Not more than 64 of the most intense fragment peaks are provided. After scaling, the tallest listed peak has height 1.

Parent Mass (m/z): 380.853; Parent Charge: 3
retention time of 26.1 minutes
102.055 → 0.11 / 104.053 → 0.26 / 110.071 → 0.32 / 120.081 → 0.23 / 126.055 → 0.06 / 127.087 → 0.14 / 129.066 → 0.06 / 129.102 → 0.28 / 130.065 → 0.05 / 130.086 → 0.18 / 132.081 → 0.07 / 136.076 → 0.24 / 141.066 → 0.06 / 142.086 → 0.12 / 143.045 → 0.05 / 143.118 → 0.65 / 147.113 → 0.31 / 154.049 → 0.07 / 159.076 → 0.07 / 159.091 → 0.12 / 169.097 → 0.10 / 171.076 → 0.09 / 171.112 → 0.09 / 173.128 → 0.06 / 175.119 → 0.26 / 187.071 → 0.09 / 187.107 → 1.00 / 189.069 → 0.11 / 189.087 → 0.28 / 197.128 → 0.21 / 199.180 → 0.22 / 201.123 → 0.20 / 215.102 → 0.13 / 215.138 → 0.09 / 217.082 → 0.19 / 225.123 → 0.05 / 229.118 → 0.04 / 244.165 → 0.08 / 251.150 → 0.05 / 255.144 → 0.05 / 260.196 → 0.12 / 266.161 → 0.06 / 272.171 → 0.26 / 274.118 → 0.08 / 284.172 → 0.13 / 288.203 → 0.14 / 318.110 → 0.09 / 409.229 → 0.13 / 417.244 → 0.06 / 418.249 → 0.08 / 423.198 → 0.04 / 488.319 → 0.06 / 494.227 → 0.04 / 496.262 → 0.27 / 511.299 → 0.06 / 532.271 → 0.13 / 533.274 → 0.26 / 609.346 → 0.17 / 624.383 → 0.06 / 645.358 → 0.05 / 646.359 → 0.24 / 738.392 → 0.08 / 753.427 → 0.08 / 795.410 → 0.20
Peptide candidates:
1. DVMGELSHPR: 99%
Modified residues: none; Monoisotopic mass: 1139.5393 Da; Explained intensity: 34%; Bond coverage: 8 of 9; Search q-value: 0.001; Precursor neutral mass: 1139.537 Da; Stretches of unproven order: D1-V2
Fragment matches: y1 at 175.119 | y2 at 272.171 | y3 at 409.229 | y4 at 496.262 | y5 at 609.346 | y6 at 738.392 | y7 at 795.410 | b2 at 215.102 | y2-NH3 at 255.144 | a2 at 187.107 | int(MGE) at 318.110 | imm(E) at 102.055 | imm(M) at 104.053 | imm(H) at 110.071

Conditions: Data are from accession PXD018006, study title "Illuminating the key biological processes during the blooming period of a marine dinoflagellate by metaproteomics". The sample comes from Prorocentrum donghaiense. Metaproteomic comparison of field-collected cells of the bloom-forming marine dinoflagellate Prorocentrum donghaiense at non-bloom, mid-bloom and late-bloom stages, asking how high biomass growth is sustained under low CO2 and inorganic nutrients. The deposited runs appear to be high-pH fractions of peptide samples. Proteolysis: trypsin. Instrument: Q Exactive HF (fragmentation by HCD).